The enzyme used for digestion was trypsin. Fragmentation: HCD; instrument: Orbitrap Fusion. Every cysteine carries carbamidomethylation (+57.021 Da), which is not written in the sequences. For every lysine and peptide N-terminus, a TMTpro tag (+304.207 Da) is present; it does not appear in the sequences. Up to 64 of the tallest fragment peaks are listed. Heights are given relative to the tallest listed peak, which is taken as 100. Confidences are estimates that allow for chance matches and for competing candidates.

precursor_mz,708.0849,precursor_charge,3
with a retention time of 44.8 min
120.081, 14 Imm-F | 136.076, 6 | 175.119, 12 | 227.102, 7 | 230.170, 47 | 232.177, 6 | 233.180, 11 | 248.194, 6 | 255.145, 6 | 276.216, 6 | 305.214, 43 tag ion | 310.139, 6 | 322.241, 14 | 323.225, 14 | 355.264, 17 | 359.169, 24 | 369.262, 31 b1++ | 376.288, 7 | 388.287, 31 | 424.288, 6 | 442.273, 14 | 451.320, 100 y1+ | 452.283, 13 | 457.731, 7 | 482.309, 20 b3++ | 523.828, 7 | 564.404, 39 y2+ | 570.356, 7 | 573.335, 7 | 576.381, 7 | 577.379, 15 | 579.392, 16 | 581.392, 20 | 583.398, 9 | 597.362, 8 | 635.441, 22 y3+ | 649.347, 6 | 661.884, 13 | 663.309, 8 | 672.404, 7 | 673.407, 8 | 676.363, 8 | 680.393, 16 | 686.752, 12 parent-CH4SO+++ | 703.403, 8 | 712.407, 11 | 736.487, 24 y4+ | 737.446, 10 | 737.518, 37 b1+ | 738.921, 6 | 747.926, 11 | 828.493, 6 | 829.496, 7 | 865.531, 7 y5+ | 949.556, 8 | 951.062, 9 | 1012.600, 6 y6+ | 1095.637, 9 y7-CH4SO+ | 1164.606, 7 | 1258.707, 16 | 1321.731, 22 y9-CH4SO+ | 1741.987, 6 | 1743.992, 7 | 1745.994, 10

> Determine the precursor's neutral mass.
Result 2121.233 Da; calc: (m/z − 1.00728) × 3.

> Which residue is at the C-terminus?
Lysine, i.e. K.

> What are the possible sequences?
KPEM[Oxidation]FETAIK
Match confidence: 0.99

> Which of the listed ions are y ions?
y1, y2, y3, y4, y5 and y6.

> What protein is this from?
General transcription factor II-I (Gtf2i, Q5U2Y1), residues 788 to 797.